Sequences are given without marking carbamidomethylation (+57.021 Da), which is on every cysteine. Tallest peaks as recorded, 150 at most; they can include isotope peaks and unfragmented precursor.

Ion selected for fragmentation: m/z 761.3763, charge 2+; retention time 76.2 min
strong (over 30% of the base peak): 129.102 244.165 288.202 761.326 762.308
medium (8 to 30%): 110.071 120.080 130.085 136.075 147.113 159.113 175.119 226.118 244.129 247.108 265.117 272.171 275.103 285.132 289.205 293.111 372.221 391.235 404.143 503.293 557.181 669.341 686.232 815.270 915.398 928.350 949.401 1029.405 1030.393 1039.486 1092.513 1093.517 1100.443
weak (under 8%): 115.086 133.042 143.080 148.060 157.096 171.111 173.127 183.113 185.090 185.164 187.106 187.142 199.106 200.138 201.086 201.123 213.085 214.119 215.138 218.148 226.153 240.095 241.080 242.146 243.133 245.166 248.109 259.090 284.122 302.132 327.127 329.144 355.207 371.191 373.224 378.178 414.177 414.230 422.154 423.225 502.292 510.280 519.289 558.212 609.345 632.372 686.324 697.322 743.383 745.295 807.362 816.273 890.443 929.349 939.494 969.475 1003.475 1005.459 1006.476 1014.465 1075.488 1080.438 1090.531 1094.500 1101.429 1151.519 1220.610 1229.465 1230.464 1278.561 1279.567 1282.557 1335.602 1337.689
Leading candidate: SVDKSDEELQFPK
Match confidence: very high
Monoisotopic mass: 1520.7359 Da; Backbone bonds with an ion: 9 of 12; Source protein: Protein spire homolog 1 (Spire1, Q52KF3); Organism: Mus musculus; Residues the ladder does not order: S1-V2, S5-D6
Ion assignments: 120.080 = imm. F; 129.102 = y1-H2O; 130.085 = y1-NH3; 147.113 = y1; 159.113 = a2; 187.106 = b2; 226.153 = y2-H2O; 244.165 = y2; 245.166 = y2 iso1; 284.122 = b3-H2O; 302.132 = b3; 371.191 = int(ELQ); 391.235 = y3; 519.289 = y4; 632.372 = y5; 890.443 = y7; 1075.488 = y9-NH3; 1092.513 = y9; 1093.517 = y9 iso1; 1220.610 = y10; 1278.561 = b11; 1279.567 = b11 iso1

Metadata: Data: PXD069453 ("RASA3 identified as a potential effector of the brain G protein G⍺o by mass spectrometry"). organism=Mus musculus. Recorded for this sample: material: whole brain lysate immunoprecipitate; treatment: anti-Gαo IP, GDP; dose: 100 µM nucleotide; extract: gel plug in-gel tryptic digest. Enzyme: trypsin. Recorded on Q Exactive Plus.